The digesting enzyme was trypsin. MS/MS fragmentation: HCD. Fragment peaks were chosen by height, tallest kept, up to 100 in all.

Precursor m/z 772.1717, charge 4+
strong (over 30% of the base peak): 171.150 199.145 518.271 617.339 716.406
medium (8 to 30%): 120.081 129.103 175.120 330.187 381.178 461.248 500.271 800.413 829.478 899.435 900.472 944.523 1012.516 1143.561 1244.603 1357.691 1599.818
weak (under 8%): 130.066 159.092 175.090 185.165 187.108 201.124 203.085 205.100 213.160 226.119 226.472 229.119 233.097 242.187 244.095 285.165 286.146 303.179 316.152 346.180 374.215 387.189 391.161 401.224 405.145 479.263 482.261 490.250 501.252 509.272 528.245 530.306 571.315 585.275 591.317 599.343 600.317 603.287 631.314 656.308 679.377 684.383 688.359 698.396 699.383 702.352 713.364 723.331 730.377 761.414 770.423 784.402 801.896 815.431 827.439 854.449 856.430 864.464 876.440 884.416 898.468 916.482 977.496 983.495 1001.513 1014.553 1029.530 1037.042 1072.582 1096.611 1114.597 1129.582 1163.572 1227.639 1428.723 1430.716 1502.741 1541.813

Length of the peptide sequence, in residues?
Its length is 30 residues.

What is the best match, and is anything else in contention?
VVMASDLLALTMLKPPGEFGADIVVGSAQR
Match confidence: 0.90

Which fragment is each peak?
175.120 is y1 +R, 303.179 is y2 +Q, 374.215 is y3 +A, 461.248 is y4 +S, 518.271 is y5 +G, 617.339 is y6 +V, 716.406 is y7 +V, 829.478 is y8 +I, 944.523 is y9 +D, 1072.582 is y11 +GA, 1502.741 is y15, 1599.818 is y16 +P, 800.413 is y16(2+), 864.464 is y17(2+) +K, 1037.042 is y20(2+) +TML, 199.145 is b2 +VV, 330.187 is b3 +M, 401.224 is b4 +A, 603.287 is b6 +SD, 285.165 is y2-18, 286.146 is y2-17, 600.317 is y6-17, 698.396 is y7-18, 699.383 is y7-17, 585.275 is b6-18, 1096.611 is b11-18, 1227.639 is b12-18, 171.150 is a2, 175.090 is internal MA-28, 185.165 is internal IV-28, 201.124 is internal DL-28, 203.085 is internal MA, 205.100 is internal FG, 213.160 is internal IV, 229.119 is internal DL, 233.097 is internal TM, 242.187 is internal LK, 244.095 is internal GAD, 316.152 is internal SDL, 346.180 is internal LTM, 381.178 is internal PPGE, 387.189 is internal ASDL, 391.161 is internal GEFG, 405.145 is internal MASD, 528.245 is internal PPGEF, 120.081 is imm F

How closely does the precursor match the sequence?
The calculated m/z equals 772.1661; accordingly, the error equals +7.3 ppm.